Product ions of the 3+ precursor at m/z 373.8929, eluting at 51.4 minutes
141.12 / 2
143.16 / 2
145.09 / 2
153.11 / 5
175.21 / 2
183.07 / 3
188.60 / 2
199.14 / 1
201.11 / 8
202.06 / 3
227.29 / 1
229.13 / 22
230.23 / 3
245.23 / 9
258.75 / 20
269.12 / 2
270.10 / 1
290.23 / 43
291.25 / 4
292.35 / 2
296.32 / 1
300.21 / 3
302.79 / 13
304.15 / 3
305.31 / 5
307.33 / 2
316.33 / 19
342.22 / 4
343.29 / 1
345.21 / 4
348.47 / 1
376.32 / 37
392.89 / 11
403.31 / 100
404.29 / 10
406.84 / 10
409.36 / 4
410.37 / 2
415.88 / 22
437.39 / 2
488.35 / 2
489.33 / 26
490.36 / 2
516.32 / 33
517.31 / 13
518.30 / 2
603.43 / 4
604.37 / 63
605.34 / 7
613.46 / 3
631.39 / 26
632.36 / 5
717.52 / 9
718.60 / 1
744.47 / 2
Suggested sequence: (+304.21)-AIDILDR
Match confidence: 0.80
Other candidates: (+304.21)-ALDLLDR (confidence 0.15)
Leucine and isoleucine cannot be told apart here.
Fragment assignments (best match): y1 175.21 | b2 2+ 245.23 | y4 2+ 258.75 | y2 290.23 | b3 2+ 302.79 | y5 2+ 316.33 | b1 376.32 | y3 403.31 | y3 iso1 404.29 | b5-H2O 2+ 406.84 | b5 2+ 415.88 | b2 489.33 | b2 iso1 490.36 | y4 516.32 | y4 iso1 517.31 | b3 604.37 | b3 iso1 605.34 | y5 631.39 | y5 iso1 632.36 | b4 717.52 | b4 iso1 718.60 | y6 744.47

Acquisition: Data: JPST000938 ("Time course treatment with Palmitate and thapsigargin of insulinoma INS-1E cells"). Species sampled: Rattus rattus. Sample details: material: INS-1E insulinoma cells; strain: INS-1E. The digest was prepared with trypsin. Fragment spectra were generated by CID and measured on LTQ Orbitrap Velos. Fragment masses are of low resolution, good to about 0.5 m/z.